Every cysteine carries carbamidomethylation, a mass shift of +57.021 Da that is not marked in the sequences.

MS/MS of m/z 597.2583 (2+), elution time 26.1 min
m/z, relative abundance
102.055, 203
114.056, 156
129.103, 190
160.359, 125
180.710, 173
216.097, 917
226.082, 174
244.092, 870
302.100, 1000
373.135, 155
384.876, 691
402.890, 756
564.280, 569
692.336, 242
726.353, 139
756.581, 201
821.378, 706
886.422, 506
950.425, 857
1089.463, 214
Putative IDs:
* NEEEQEM[Oxidation]LR - 99%
Molecular formula: C46H76N14O21S | Precursor mass error: -0.8 ppm | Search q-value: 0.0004 | Neutral mass: 1192.502 Da
Marked peaks: {"102.06": "immonium E", "216.10": "a2", "226.08": "b2-H2O", "244.09": "b2", "373.14": "b3", "564.28": "y4", "692.34": "y5", "821.38": "y6", "886.42": "y7-CH4SO", "950.43": "y7"}

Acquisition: Source species: Arabidopsis thaliana. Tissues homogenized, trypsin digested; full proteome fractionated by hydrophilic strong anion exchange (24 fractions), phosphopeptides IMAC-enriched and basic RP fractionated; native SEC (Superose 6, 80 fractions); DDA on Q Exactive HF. Proteins were cut into peptides with trypsin. The instrument was Q Exactive HF, and the fragmentation method was HCD.